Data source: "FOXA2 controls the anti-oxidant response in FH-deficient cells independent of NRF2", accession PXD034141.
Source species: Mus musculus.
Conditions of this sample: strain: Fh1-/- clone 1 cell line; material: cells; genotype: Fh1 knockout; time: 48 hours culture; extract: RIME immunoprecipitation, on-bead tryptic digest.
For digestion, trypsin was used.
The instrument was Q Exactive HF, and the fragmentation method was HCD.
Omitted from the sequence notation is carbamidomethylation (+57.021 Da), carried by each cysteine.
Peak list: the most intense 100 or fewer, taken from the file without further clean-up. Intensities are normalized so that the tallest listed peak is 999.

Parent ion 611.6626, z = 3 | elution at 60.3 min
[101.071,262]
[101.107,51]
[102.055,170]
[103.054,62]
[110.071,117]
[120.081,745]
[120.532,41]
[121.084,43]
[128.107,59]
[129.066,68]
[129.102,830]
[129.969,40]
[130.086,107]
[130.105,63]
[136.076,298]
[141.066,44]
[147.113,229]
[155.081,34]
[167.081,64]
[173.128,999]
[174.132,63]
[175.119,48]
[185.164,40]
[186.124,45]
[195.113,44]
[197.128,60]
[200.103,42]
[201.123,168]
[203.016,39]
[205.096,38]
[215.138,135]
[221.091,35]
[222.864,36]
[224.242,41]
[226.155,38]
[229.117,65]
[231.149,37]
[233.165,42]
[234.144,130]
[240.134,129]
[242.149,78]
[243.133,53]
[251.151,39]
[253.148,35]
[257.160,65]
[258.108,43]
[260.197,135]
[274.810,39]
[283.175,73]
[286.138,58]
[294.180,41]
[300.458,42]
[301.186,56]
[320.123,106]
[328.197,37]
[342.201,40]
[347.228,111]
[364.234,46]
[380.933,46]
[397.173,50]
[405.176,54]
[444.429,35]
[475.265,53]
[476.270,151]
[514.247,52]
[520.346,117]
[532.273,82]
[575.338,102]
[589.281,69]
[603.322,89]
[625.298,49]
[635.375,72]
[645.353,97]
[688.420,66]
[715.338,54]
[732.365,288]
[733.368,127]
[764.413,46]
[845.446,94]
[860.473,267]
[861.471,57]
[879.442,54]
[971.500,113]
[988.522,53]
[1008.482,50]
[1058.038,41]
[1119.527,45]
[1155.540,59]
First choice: KQAFQELQGDLVELSK
Estimated confidence: secure, 99%
Explained intensity: 50%; Backbone bonds with an ion: 13 of 15; Organism: Mus musculus; Order not shown by the fragments: K1-Q2, G9-D10
Identified fragments: 101.071 Q immonium, 101.107 a_1, 102.055 E immonium, 120.081 b_2-H2O++, 129.102 y_1-H2O, 130.086 y_1-NH3, 130.105 y_1-H2O isotope, 147.113 y_1, 234.144 y_2, 240.134 b_2-NH3, 257.160 b_2, 286.138 int GDL, 328.197 b_3, 342.201 int LVE, 347.228 y_3, 405.176 int FQE, 475.265 b_4, 476.270 y_4, 575.338 y_5, 603.322 b_5, 688.420 y_6, 715.338 b_6-NH3, 732.365 b_6, 733.368 b_6 isotope, 845.446 b_7, 860.473 y_8, 861.471 y_8 isotope, 971.500 y_9-NH3, 988.522 y_9